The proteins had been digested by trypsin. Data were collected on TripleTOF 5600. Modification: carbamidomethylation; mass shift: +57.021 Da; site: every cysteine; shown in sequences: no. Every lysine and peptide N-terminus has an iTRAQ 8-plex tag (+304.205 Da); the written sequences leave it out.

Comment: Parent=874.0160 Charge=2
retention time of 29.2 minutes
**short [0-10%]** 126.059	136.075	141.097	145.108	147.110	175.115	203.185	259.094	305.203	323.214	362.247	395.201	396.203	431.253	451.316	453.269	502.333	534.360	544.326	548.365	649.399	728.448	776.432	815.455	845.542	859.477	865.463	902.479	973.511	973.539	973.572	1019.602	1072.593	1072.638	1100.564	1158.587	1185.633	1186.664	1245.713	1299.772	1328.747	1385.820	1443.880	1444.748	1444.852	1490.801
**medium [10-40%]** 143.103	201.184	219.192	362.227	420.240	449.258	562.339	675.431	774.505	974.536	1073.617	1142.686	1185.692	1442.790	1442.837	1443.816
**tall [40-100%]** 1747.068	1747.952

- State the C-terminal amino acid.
  Arginine [R].

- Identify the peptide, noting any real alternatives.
  GSILVASSPEILTR
Match probability: 0.99

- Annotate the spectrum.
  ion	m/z
b2-H2O+	431.25
b2+	449.26
internal PEIL	453.27
y4+	502.33
a3+	534.36
b3+	562.34
b4+	675.43
b5+	774.51
y7+	815.46
b6+	845.54
y8+	902.48
y9+	973.54
b8+	1019.60
y10+	1072.59
y11+	1185.69
b10+	1245.71
y13+	1385.82

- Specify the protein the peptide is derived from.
  anthranilate synthase (Ahy_B09g099660, A0A444XUC6), residues 347 to 360 (shared; other genes: 1).

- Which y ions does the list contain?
  y4, y7, y8, y9, y10, y11 and y13.

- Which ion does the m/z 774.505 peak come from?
  The signal at m/z 774.505 corresponds to b5+, namely the first 5 residues (GSILV), charge 1+.